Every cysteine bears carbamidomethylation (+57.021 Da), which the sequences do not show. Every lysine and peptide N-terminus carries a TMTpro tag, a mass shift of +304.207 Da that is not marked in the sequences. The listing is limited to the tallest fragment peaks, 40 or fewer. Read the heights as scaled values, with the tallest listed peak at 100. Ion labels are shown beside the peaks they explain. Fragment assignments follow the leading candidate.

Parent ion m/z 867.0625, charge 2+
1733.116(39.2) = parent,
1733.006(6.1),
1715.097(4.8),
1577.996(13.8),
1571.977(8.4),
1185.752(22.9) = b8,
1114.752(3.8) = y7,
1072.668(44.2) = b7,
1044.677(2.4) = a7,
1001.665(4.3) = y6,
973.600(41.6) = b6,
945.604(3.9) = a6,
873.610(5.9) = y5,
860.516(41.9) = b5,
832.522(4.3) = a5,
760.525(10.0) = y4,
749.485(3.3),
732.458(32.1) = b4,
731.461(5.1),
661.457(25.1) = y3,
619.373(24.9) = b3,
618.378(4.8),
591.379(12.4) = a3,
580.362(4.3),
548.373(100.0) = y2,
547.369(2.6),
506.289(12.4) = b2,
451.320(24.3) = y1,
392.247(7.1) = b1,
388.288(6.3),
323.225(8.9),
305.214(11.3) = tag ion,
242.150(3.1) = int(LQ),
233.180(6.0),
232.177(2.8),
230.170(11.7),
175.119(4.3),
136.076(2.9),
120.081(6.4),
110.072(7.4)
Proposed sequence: SNILQLVLPK 99%
Monoisotopic mass: 1732.1108 Da
Precursor error: -0.2 ppm
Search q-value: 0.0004
Order taken from the database: none

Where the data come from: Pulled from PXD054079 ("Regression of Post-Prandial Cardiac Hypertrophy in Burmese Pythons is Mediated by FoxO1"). Sample origin: Python bivittatus. Conditions of this sample: material: heart ventricle tissue; mixed: pooled feeding timepoints (TMT multiplex). Digestion protease: trypsin. The experiment used Q Exactive HF-X as its mass spectrometer. Processing: isotope clusters collapsed and converted to charge 1; other peaks left as measured.